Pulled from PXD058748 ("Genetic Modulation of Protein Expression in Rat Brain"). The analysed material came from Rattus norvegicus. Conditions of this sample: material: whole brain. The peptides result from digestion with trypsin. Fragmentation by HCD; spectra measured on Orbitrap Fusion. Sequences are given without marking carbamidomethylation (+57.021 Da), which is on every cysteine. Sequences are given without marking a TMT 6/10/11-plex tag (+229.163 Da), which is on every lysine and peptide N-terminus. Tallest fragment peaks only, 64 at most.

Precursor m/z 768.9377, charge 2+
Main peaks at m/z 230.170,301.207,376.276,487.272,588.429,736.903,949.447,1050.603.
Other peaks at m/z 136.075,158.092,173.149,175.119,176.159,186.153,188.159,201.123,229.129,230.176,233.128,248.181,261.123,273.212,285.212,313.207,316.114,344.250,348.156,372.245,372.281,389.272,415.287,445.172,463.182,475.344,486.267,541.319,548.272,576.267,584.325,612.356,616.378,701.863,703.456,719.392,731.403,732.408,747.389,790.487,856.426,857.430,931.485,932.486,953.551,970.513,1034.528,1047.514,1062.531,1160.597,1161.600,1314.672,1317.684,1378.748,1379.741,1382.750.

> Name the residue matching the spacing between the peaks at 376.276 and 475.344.
Delta = 99.068; match: valine (V) (residue mass 99.068).

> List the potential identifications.
1. AADPYSDLVK [0.99]

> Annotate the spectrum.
[(376.276, "y1"), (475.344, "y2"), (588.429, "y3"), (703.456, "y4"), (790.487, "y5"), (953.551, "y6"), (1050.603, "y7"), (301.207, "b1"), (372.245, "b2"), (487.272, "b3"), (584.325, "b4"), (747.389, "b5"), (949.447, "b7"), (1062.531, "b8"), (1161.600, "b9"), (273.212, "a1"), (344.250, "a2"), (719.392, "a5"), (233.128, "PY-CO internal"), (261.123, "PY internal"), (348.156, "PYS internal"), (463.182, "DPYS internal"), (576.267, "PYSDL internal"), (136.075, "immonium Y"), (230.170, "whole tag")]

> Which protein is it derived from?
Metal transporter (Cnnm1, A0A8I6G7K3), residues 403 to 412.

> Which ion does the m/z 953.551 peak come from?
Peak at m/z 953.551, assigned y6: the last 6 residues (YSDLVK), charge 1+.

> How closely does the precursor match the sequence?
Expected m/z 768.9373; deviation +0.5 ppm.